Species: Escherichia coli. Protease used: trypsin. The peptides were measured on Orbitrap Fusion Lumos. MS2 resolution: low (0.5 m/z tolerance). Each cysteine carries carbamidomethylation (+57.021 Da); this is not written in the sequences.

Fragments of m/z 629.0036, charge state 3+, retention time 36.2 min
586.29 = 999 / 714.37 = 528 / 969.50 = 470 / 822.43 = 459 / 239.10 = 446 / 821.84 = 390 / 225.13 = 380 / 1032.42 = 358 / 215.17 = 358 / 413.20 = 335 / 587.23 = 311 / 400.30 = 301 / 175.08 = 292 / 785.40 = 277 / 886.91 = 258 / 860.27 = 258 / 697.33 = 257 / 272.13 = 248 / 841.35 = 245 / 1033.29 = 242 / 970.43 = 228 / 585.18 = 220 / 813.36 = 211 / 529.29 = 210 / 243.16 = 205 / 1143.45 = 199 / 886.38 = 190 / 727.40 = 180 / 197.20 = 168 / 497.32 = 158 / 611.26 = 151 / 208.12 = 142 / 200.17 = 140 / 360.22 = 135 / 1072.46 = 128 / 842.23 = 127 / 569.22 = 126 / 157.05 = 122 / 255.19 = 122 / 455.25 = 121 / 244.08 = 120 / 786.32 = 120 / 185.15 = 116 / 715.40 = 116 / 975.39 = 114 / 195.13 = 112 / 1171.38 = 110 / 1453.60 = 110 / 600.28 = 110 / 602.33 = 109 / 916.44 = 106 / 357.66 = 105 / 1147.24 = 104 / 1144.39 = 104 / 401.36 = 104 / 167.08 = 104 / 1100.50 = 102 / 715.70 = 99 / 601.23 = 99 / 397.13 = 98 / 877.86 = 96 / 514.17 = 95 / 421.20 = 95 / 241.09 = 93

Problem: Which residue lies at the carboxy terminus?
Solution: It is arginine (R).

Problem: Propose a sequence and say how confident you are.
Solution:
1) LEALREEQMAKGEKPR	0.99

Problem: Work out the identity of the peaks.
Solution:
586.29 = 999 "y5" / 714.37 = 528 "y6" / 969.50 = 470 "b8" / 822.43 = 459 "y14^2" / 239.10 = 446 "?" / 821.84 = 390 "?" / 225.13 = 380 "b2-H2O" / 1032.42 = 358 "?" / 215.17 = 358 "a2" / 413.20 = 335 "?" / 587.23 = 311 "?" / 400.30 = 301 "y3" / 175.08 = 292 "y1" / 785.40 = 277 "y7" / 886.91 = 258 "y15^2" / 860.27 = 258 "?" / 697.33 = 257 "y6-NH3" / 272.13 = 248 "y2" / 841.35 = 245 "b7" / 1033.29 = 242 "?" / 970.43 = 228 "b8 M+1" / 585.18 = 220 "?" / 813.36 = 211 "?" / 529.29 = 210 "y4" / 243.16 = 205 "b2" / 1143.45 = 199 "?" / 886.38 = 190 "?" / 727.40 = 180 "?" / 197.20 = 168 "?" / 497.32 = 158 "?" / 611.26 = 151 "?" / 208.12 = 142 "?" / 200.17 = 140 "?" / 360.22 = 135 "?" / 1072.46 = 128 "?" / 842.23 = 127 "b7 M+1" / 569.22 = 126 "y5-NH3" / 157.05 = 122 "y1-H2O" / 255.19 = 122 "?" / 455.25 = 121 "?" / 244.08 = 120 "?" / 786.32 = 120 "?" / 185.15 = 116 "?" / 715.40 = 116 "y6 M+1" / 975.39 = 114 "?" / 195.13 = 112 "?" / 1171.38 = 110 "?" / 1453.60 = 110 "?" / 600.28 = 110 "?" / 602.33 = 109 "?" / 916.44 = 106 "y8" / 357.66 = 105 "y6^2" / 1147.24 = 104 "?" / 1144.39 = 104 "?" / 401.36 = 104 "y3 M+1" / 167.08 = 104 "?" / 1100.50 = 102 "b9" / 715.70 = 99 "?" / 601.23 = 99 "?" / 397.13 = 98 "?" / 877.86 = 96 "?" / 514.17 = 95 "?" / 421.20 = 95 "b7^2" / 241.09 = 93 "?"

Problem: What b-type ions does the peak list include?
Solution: b2, b7, b8 and b9.

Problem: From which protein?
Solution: Glutamate--tRNA ligase (gltX, Q8XBN2), residues 105 to 120.